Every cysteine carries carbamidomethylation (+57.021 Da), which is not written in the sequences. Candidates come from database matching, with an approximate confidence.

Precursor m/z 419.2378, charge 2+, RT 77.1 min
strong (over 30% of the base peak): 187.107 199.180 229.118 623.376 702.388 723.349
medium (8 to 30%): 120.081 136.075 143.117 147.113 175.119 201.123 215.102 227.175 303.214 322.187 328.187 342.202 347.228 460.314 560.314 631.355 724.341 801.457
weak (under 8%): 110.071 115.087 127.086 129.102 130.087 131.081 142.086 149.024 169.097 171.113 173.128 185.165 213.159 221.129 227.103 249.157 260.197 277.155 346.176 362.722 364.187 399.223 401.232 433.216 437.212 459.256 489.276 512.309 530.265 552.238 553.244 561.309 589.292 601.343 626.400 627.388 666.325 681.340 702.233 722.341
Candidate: DVYLSLK
Confidence: toss-up
Other contenders: DVYISLK (toss-up)
The I/L forms fit the peaks equally well.
Measured neutral mass: 836.461 Da
Fragment ions (best match): 129.10 (y1-18), 130.09 (y1-17), 136.08 (Y immonium), 147.11 (y1), 187.11 (a2), 215.10 (b2), 260.20 (y2), 346.18 (internal-YLS-18), 347.23 (y3), 364.19 (internal-YLS), 460.31 (y4), 623.38 (y5)
Likely co-fragmented peptide: LLDLVAAAADKR/3 at m/z 419.25, with 175.12 (y1), 227.18 (b2), 303.21 (y2), 342.20 (b3), 489.28 (y4), 560.31 (y5), 631.36 (y6), 702.39 (y7), 801.46 (y8)

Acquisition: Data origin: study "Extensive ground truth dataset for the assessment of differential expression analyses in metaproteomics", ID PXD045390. The peptides result from digestion with trypsin. Fragmentation was carried out by HCD, with Orbitrap Exploris 480 as the instrument.